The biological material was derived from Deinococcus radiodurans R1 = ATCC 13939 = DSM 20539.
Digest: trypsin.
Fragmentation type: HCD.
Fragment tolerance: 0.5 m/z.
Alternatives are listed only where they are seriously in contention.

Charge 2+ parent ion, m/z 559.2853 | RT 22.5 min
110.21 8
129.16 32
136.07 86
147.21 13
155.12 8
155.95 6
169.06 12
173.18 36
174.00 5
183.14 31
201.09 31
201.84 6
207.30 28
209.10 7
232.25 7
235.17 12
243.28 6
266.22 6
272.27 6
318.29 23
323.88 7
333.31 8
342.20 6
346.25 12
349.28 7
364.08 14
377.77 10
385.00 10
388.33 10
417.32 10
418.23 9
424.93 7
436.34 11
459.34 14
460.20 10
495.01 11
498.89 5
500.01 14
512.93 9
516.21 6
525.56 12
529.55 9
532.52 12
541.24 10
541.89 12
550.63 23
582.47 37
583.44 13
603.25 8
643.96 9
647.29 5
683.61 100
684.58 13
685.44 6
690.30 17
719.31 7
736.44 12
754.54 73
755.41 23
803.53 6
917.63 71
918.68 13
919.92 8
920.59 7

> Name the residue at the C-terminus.
K, lysine.

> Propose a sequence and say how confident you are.
#1 EAYATGHAGLK (confidence 0.99)

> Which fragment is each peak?
683.61,y7
136.07,Y immonium
754.54,y8
917.63,y9
582.47,y6
173.18,a2
129.16,y1-H2O
201.09,b2
183.14,b2-H2O
755.41,y8 isotope
550.63,precursor-H2O^2
364.08,b3
459.34,y9^2
147.21,y1
583.44,y6 isotope
918.68,y9 isotope
684.58,y7 isotope
346.25,b3-H2O
525.56,y5
736.44,y8-H2O
495.01,y10^2
417.32,b4-H2O
377.77,y8^2
388.33,y4
110.21,H immonium
243.28,y2-NH3

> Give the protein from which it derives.
DNA gyrase subunit A (gyrA, Q9RT53), residues 226 to 236.

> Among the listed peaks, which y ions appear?
y1, y4, y5, y6, y7, y8, y9 and y10.